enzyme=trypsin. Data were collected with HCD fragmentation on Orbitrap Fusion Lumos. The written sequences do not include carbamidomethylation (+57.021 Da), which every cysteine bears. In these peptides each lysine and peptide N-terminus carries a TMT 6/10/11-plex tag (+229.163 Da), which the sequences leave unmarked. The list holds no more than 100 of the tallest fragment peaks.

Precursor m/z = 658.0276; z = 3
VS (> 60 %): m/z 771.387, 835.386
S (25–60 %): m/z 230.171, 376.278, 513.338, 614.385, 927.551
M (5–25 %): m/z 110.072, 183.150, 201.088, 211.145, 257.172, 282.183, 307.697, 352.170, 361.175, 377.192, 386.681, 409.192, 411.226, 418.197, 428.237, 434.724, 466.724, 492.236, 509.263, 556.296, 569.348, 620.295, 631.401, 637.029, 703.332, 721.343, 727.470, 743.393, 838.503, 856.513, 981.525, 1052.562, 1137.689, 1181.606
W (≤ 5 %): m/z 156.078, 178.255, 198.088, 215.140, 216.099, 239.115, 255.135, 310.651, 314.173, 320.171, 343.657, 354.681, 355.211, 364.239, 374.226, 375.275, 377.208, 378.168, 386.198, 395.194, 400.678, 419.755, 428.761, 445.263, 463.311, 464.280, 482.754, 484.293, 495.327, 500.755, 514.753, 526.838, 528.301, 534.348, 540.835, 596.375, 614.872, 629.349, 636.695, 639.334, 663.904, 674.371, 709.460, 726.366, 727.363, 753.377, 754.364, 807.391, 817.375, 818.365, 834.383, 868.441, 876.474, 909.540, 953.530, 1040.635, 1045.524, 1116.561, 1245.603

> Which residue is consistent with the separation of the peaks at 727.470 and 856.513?
The step is 129.043; glutamate (E) has residue mass 129.043 and matches it.

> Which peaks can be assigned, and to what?
y1: 376.278
y2: 513.338
y2++: 257.172
y3: 614.385
y3++: 307.697
y4: 727.470
y4++: 364.239
y5: 856.513
y5++: 428.761
y6: 927.551
y6++: 464.280
y7: 1040.635
y8: 1137.689
y8++: 569.348
b1: 377.208
b2: 492.236
b3: 620.295
b4: 721.343
b5: 835.386
b7: 1045.524
b8: 1116.561
b9: 1245.603
y2-H2O: 495.327
y3-H2O: 596.375
y4-H2O: 709.460
y5-H2O: 838.503
y5-H2O++: 419.755
y6-H2O: 909.540
b2-CH4SO: 428.237
b3-CH4SO: 556.296
b4-H2O: 703.332
b5-CH4SO: 771.387
b5-H2O: 817.375
b5-NH3: 818.365
b6-CH4SO: 868.441
b7-CH4SO: 981.525
b8-CH4SO: 1052.562
b9-CH4SO: 1181.606
a5: 807.391
precursor-CH4SO+++: 636.695
int. PL-CO: 183.150
int. TN-H2O: 198.088
int. AE: 201.088
int. PL: 211.145
int. LT: 215.140
int. TN: 216.099
int. TH: 239.115
int. PLA: 282.183
int. LAE: 314.173
int. PLAE: 411.226
immonium H: 110.072
intact tag: 230.171
precursor-CH4SO+++ iso1: 637.029

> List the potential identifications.
M[+15.9949]DQTNPLAELTHK 99%

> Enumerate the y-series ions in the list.
y1, y2, y3, y4, y5, y6, y7 and y8.

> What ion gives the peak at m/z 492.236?
m/z 492.236 corresponds to b2, i.e. the first 2 residues (MD), charge 1+.